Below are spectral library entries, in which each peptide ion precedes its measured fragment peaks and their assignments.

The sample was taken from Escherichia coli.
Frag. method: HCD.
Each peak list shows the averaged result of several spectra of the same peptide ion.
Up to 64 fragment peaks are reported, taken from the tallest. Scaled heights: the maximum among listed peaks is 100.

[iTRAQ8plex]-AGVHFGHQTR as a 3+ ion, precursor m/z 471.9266
101.072 2 Q immonium
110.072 100 H immonium
132.069 1
139.087 3
141.094 3
141.103 3
143.100 4
143.111 2
145.101 6
145.111 2
147.109 5
149.117 3
153.110 9
157.098 3 internal GV
158.082 3
158.093 3 y1-NH3
159.105 4
160.089 5
160.099 1
161.112 4
162.096 4
163.099 15
163.112 7
165.119 8
166.062 1
166.103 26
167.094 2 internal GH-CO
175.120 11 y1
176.116 1
177.119 1
195.089 4 internal GH
201.184 16
203.185 4
205.191 6
219.195 12
221.195 3
223.202 3
247.120 2
257.141 3 internal HF-CO
266.126 2 internal HQ
271.147 2 y4++
276.169 2 y2
285.136 2 internal HF
305.211 5 tag ion
321.206 2
323.222 10
335.203 5 b4++
342.158 3 internal HFG
369.190 1
376.248 9 b1
387.201 1 y3-NH3
404.228 3 y3
405.276 1 a2
432.269 1
433.270 25 b2
441.723 3 y7++
451.320 4
504.345 11 a3
532.340 19 b3
541.287 3 y4
598.309 16 y5
669.399 2 b4
745.379 15 y6
882.437 2 y7
Posterior probability: 0.99

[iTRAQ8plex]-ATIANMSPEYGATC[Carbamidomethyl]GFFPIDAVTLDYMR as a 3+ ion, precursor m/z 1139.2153
104.054 11 M immonium
110.073 9
133.044 12 C(cam) immonium
136.077 53 Y immonium
139.088 9
143.101 10
145.101 11
147.110 9
159.093 13
175.121 38 y1
183.151 31 internal PI-CO
199.110 17 internal PE-CO
201.185 16
211.146 11 internal PI
212.105 8
218.061 17 internal C[Carbamidomethyl]G
219.195 17
221.094 9 internal YG
227.105 50 internal PE
228.100 12
262.088 12 internal TC[Carbamidomethyl]
305.212 14 tag ion
306.163 10 y2
319.109 12 internal TC[Carbamidomethyl]G
326.174 26 internal PID
365.131 23 internal C[Carbamidomethyl]GF
376.250 40 b1
390.172 13 internal PEY
397.212 22 internal PIDA
447.191 10 internal PEYG
451.320 17
459.287 10 b2-H2O
461.303 15
469.227 63 y3
477.300 29 b2
497.277 8
518.228 8 internal PEYGA
562.389 8 a3
572.375 10 b3-H2O
584.254 23 y4
590.385 34 b3
657.427 22
661.423 32 b4
697.339 10 y5
753.368 8
775.467 46 b5
798.390 31 y6
878.515 9 a6
897.457 11 y7
906.510 45 b6
965.543 7 a7
968.497 43 y8
975.533 25 b7-H2O
993.541 80 b7
1084.527 16
1196.610 8 y10
1219.641 29 b9
1293.664 100 y11
1382.705 12 b10
1440.736 36 y12
1510.757 9 b12
1644.830 14 y14
1645.832 16 y14 13C
1805.872 8
Posterior probability: 0.99

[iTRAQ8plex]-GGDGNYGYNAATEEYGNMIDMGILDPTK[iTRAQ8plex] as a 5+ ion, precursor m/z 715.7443
102.055 6 E immonium
104.053 15 M immonium
136.076 100 Y immonium
143.100 3
143.118 7 internal GI-CO
145.100 4
147.109 3
171.113 9 internal GI
172.072 5 internal GN
185.093 3 internal DP-CO
186.087 4 internal NA
193.098 5 internal YG-CO
199.108 4 internal PT
201.184 9
205.191 3
213.087 3 internal DP
219.080 4 internal DM-CO
219.194 11
221.093 4 internal YG
221.195 3
223.201 4
229.118 7 internal ID
231.098 5 internal TE
247.075 5 internal DM
257.094 3
259.093 10 internal EE
278.114 5 internal NY
302.156 3 internal MGI
303.112 3 internal GNM
304.097 12 internal DMG
305.210 5 tag ion
325.212 29 y3++
335.136 6 internal GNY
358.164 4
360.137 3 internal TEE
362.232 5 b1
382.726 3 y4++
389.187 3
417.181 6 internal IDMG
419.253 3 b2
434.708 6
451.316 21 y1
463.219 4
481.776 3
530.268 3
534.280 8 b3
552.364 16 y2
562.349 6
591.303 5 b4
628.781 4
631.407 6 y3-H2O
637.292 19
649.417 44 y3
705.346 28 b5
764.444 11 y4
868.409 8 b6
877.528 6 y5
908.405 4 b7-NH3
925.430 19 b7
962.546 5
1088.495 7 b8
1202.535 4 b9
1273.573 3 b10
1344.615 3 b11
Posterior probability: 0.99

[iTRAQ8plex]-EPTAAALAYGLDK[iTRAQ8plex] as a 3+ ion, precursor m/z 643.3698
102.055 11 E immonium
129.103 9
136.076 100 Y immonium
139.087 13
141.094 8
141.103 9
143.101 20
143.119 7
145.101 21
145.110 9
147.109 15
149.117 12
157.098 9
159.092 8
161.111 12
162.096 9
163.098 13
163.112 11
165.118 8
166.102 23
181.098 6
185.130 11 internal AL
188.111 9
201.184 44
203.184 13
205.191 15
207.113 8 internal AY-CO
219.194 46
221.092 7 internal YG
221.195 13
223.201 16
233.133 7
235.109 7 internal AY
259.093 10
305.211 31 tag ion
323.221 12
343.194 41
352.200 24
387.718 57
404.279 16
418.295 12
423.237 28
434.253 62 b1
451.316 76 y1
468.198 8
479.781 10
522.355 9
566.344 36 y2
588.404 8
604.354 6 a3
614.346 11 b3-H2O
632.355 8 b3
636.396 7
679.430 15 y3
703.392 30 b4
718.414 8
736.451 42 y4
774.427 38 b5
845.467 83 b6
899.514 22 y5
958.546 12 b7
970.549 9 y6
982.469 7
1029.592 12 b8
Posterior probability: 0.99